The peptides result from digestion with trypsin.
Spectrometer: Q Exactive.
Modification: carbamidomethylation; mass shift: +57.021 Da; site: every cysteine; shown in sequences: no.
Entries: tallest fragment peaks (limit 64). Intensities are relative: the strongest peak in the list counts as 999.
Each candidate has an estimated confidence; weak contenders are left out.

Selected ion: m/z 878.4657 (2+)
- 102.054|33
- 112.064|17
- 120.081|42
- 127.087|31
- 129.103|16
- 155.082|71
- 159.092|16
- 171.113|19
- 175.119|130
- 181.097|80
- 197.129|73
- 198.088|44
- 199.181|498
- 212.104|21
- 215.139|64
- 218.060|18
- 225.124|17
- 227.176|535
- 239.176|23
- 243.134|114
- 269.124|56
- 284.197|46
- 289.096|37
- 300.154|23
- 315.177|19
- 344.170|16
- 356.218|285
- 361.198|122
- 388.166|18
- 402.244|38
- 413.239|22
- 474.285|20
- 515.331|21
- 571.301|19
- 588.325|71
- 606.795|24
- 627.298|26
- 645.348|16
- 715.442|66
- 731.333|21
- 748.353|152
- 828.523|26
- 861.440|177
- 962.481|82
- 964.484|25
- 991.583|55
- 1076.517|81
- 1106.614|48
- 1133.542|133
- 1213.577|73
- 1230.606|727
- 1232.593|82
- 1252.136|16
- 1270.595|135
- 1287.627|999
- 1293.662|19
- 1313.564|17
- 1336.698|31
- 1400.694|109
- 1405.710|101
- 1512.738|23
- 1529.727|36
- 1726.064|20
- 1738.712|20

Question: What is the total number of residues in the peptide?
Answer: Residue count: 15.

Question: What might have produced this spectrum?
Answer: LLEIGPGNTLCNLWR (firm)

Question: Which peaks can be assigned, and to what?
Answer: 1287.627 is y11, 1230.606 is y10, 227.176 is b2, 199.181 is a2, 356.218 is b3, 861.440 is y6, 748.353 is y5, 1270.595 is y11-17, 1133.542 is y9, 175.119 is y1, 361.198 is y2, 243.134 is int. LE, 962.481 is y7, 1213.577 is y10-17, 197.129 is int. TL-18, 155.082 is int. GP, 588.325 is y4, 215.139 is int. TL, 269.124 is int. PGN, 102.054 is imm. E, 127.087 is int. GP-28, 606.795 is y10-18^2+, 300.154 is int. EIG, 1512.738 is y13-17, 413.239 is int. LEIG, 212.104 is int. GPG, 731.333 is y5-17, 474.285 is y3, 171.113 is int. IG, 571.301 is y4-17, 388.166 is int. LCN, 225.124 is int. LE-18, 159.092 is imm. W, 344.170 is y2-17

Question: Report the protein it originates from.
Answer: Malonyl CoA-acyl carrier protein transacylase (TPE_2031, S5ZW09, Treponema pedis), residues 280 to 294.

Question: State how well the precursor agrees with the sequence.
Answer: Calc. m/z 878.4642, error +1.7 ppm.

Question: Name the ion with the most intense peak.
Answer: The signal at m/z 1287.627 corresponds to y11, namely the last 11 residues (GPGNTLCNLWR), charge 1+.